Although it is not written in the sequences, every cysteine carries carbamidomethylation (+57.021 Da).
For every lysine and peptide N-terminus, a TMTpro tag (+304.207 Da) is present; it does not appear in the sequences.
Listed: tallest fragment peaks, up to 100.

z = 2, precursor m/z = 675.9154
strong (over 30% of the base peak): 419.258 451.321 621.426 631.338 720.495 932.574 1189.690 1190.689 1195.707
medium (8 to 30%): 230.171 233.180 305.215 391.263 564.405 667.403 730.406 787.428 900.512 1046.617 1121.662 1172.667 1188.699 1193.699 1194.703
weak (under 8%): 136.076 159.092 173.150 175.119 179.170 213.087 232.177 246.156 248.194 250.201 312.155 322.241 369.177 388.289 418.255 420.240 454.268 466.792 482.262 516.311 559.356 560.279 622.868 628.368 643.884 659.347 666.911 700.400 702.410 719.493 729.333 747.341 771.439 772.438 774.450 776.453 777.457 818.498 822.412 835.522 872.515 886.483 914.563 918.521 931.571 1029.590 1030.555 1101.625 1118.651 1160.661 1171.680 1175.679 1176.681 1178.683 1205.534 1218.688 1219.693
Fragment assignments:
451.321,y1+
564.405,y2+
621.426,y3+
720.495,y4+
835.522,y5+
932.574,y6+
466.792,y6++
419.258,b1+
516.311,b2+
631.338,b3+
730.406,b4+
787.428,b5+
900.512,b6+
818.498,y5-NH3+
914.563,y6-H2O+
391.263,a1+
702.410,a4+
872.515,a6+
666.911,parent-H2O++
667.403,parent-NH3++
213.087,internal PD
312.155,internal PDV
369.177,internal PDVG
482.262,internal PDVGL
305.215,cleaved tag
Proposed sequence: NPDVGLK (confidence 99%)
Modified residues: only the fixed ones
Formula: C48[13C]14H105N11[15N]4O17
Theoretical neutral mass: 1349.8164 Da
Error: -0.1 ppm
Explained intensity: 55%
Bond coverage: 6 of 6
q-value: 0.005
Species: Mus musculus
Measured neutral mass: 1349.816 Da

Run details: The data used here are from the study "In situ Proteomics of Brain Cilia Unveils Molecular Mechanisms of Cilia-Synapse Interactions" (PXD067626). Species of origin: Mus musculus. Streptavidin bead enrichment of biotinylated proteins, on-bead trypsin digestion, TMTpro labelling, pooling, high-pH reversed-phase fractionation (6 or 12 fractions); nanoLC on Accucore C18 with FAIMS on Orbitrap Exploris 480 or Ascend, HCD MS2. Conditions of this sample: extract: streptavidin-enriched biotinylated proteins; fraction: fraction 6. Proteins were cut into peptides with trypsin. Method used for fragmentation: HCD.